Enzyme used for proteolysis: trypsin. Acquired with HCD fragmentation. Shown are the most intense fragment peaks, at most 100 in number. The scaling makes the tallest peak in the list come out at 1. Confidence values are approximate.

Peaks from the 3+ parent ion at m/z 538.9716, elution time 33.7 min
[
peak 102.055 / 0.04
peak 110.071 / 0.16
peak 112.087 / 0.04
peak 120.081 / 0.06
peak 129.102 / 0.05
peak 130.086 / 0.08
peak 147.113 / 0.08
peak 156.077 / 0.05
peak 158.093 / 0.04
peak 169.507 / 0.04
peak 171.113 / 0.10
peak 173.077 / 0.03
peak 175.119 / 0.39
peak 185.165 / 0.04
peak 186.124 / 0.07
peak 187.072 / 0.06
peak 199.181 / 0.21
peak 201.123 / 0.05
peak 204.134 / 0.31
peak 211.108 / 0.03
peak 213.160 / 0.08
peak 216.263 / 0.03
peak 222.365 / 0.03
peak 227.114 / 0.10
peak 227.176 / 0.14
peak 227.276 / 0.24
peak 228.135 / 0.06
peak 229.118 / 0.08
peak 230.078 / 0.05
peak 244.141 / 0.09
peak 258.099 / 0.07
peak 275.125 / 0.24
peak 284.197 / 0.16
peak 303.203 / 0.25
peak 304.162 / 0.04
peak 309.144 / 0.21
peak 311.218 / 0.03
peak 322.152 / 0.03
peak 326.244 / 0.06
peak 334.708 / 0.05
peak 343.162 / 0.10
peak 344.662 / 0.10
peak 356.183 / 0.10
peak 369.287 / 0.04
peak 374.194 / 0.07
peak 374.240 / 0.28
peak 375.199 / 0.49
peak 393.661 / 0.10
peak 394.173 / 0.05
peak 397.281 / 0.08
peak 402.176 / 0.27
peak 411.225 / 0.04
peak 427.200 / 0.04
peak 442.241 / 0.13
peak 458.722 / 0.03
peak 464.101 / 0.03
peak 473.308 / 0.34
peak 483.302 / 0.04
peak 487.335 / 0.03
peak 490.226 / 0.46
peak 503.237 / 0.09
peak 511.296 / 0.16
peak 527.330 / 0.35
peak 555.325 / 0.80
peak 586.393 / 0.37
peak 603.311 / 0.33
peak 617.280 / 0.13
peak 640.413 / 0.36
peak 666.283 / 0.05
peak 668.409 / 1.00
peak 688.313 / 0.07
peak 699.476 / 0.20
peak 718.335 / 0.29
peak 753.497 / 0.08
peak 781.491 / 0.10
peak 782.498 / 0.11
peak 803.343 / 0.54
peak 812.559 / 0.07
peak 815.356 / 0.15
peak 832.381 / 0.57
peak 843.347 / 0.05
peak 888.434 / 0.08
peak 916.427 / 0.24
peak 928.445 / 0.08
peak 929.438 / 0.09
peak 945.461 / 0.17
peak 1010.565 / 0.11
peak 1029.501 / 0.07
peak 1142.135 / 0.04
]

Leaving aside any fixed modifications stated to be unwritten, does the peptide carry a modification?
Modifications to report: none.

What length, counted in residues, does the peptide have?
Its length is 15 residues.

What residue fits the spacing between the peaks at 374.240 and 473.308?
Subtraction gives 99.068, which matches the residue mass of valine (V) (99.068).

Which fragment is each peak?
mz,ion
147.113,y1+
204.134,y2+
303.203,y3+
374.240,y4+
473.308,y5+
586.393,y6+
699.476,y7+
812.559,y8+
275.125,b2+
374.194,b3+
503.237,b4+
617.280,b5+
309.144,b5++
688.313,b6+
344.662,b6++
803.343,b7+
402.176,b7++
916.427,b8+
458.722,b8++
129.102,y1-H2O+
130.086,y1-NH3+
186.124,y2-H2O+
356.183,b3-H2O+
393.661,b7-NH3++
888.434,a8+
228.135,internal-AVG
284.197,internal-IVA
326.244,internal-LIV
343.162,internal-VEN
397.281,internal-LIVA
102.055,E immonium
110.071,H immonium

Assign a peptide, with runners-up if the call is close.
HHVENADLLIVAVGK
P(correct): 0.99

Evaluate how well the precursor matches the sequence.
Theoretical m/z 538.9703; mass error +2.5 ppm.

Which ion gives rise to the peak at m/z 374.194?
m/z 374.194, ion b3+, the first 3 residues (HHV), charge 1+.